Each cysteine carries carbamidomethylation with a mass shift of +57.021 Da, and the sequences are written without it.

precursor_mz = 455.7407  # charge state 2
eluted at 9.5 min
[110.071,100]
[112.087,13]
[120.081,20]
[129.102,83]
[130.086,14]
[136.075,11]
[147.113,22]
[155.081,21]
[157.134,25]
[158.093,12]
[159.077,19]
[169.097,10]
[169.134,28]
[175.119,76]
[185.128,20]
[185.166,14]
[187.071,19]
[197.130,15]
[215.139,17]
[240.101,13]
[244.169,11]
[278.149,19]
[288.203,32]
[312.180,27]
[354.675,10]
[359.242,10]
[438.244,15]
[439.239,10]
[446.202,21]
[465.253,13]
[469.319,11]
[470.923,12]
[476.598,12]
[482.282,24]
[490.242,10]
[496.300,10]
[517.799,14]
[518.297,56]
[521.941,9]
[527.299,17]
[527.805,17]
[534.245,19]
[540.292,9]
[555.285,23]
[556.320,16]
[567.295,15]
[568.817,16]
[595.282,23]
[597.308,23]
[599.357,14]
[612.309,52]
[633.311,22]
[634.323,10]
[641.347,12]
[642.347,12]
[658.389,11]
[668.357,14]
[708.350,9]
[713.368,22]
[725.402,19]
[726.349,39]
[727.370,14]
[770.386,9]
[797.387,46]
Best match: LAEDGHLR
Posterior probability: 99%
Other possibilities: none in contention
Modifications: none
Calculated mass: 909.4668 Da
Precursor mass error: +0.0 ppm
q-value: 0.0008
Protein's organism: Bos taurus
Precursor neutral mass: 909.467 Da
Order not fixed by the main ion series: G5-H6
Explained peaks:
mz,ion
110.071,imm(H)
112.087,imm(R-NH3)
157.134,a2
158.093,y1-NH3
175.119,y1
185.128,b2
288.203,y2
354.675,y6-H2O++
465.253,y4-NH3
482.282,y4
597.308,y5
726.349,y6
797.387,y7

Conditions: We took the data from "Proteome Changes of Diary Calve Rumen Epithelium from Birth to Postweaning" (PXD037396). Origin (species): Bos taurus. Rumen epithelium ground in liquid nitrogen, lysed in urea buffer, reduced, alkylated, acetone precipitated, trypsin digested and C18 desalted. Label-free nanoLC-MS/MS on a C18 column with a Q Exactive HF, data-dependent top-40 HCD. The sample: strain: Holstein; material: rumen epithelium. Proteins were proteolysed with trypsin. Peptides were fragmented with HCD and the spectra were recorded on Q Exactive HF.